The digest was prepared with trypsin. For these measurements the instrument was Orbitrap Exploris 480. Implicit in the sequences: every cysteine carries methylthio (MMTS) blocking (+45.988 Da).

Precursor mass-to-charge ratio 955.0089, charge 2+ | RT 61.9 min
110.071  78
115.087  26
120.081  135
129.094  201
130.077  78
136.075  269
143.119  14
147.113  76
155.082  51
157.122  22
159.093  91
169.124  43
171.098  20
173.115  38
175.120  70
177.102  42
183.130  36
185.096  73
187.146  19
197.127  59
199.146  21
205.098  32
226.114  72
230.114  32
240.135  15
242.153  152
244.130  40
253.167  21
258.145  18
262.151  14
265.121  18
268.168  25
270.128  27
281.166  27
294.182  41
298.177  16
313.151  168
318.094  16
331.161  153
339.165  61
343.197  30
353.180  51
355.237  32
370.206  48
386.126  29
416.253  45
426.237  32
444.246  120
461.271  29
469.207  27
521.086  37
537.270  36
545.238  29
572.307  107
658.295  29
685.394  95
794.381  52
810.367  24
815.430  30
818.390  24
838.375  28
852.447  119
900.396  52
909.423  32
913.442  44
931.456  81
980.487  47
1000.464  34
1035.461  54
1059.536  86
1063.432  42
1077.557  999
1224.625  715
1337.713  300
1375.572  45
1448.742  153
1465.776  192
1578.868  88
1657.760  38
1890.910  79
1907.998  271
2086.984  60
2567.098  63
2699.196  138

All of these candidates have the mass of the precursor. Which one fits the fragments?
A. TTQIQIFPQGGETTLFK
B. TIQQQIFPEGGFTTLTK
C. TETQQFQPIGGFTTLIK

A
Matched b and y ion counts: 12 for A, 2 for B and 1 for C.

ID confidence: very high, 99%
Peaks accounted for: 120.081 immonium F, 147.113 y1, 230.114 int. TQ, 242.153 int. QI, 294.182 y2, 313.151 b3-18, 331.161 b3, 343.197 int. TQI, 355.237 int. IQI, 370.206 int. QIQ, 416.253 a4, 426.237 b4-18, 444.246 b4, 469.207 int. PQGGE, 572.307 b5, 685.394 b6, 815.430 b7-17, 852.447 y8, 1059.536 y10-18, 1077.557 y10, 1224.625 y11, 1337.713 y12, 1448.742 y13-17, 1465.776 y13, 1578.868 y14